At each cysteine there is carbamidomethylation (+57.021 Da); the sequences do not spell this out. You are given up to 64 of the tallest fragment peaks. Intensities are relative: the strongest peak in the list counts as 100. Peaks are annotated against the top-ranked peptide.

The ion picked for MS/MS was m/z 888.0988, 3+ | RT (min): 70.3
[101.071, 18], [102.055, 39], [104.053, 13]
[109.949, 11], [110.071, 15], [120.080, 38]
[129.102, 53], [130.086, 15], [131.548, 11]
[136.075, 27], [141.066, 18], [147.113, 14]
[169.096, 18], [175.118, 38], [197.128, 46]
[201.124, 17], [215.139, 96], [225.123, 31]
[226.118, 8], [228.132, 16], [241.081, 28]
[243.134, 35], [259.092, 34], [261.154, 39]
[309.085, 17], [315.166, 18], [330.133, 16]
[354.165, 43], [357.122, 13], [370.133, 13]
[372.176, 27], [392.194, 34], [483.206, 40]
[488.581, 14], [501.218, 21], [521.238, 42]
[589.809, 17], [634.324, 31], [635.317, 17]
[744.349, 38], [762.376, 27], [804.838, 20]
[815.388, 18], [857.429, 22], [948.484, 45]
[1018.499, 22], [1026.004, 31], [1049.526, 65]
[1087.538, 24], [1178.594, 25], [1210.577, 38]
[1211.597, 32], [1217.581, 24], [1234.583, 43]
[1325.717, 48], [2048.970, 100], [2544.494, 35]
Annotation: imm Q at 101.071, a1 at 102.055, imm M at 104.053, y1-H2O at 129.102, y1-NH3 at 130.086, y1 at 147.113, internal IS at 201.124, a2 at 215.139, b2-H2O at 225.123, internal VQ at 228.132, internal EE-H2O at 241.081, b2 at 243.134, internal EE at 259.092, y2 at 261.154, internal SVQ at 315.166, b3-H2O at 354.165, b3 at 372.176, y3 at 392.194, b4-H2O at 483.206, b4 at 501.218, y4 at 521.238, y5 at 634.324, y6 at 762.376, y8 at 948.484, y9 at 1049.526, y22++ at 1210.577, b10-NH3 at 1211.597, y12-NH3 at 1217.581, y19 at 2048.970
Best hit: ELEEISERLEEAGGATSVQIEMNK [firm, 99%]
Molecular formula: C110H184N30O44S; Backbone bonds with an ion: 12 of 23

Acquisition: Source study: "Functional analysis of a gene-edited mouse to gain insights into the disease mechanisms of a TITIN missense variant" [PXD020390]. This one is from Mus musculus. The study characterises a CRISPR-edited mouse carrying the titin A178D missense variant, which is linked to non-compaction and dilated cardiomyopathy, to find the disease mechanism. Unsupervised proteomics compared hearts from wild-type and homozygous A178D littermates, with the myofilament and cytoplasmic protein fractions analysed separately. Sample details: material: heart. Digested with trypsin. These spectra were measured on Q Exactive.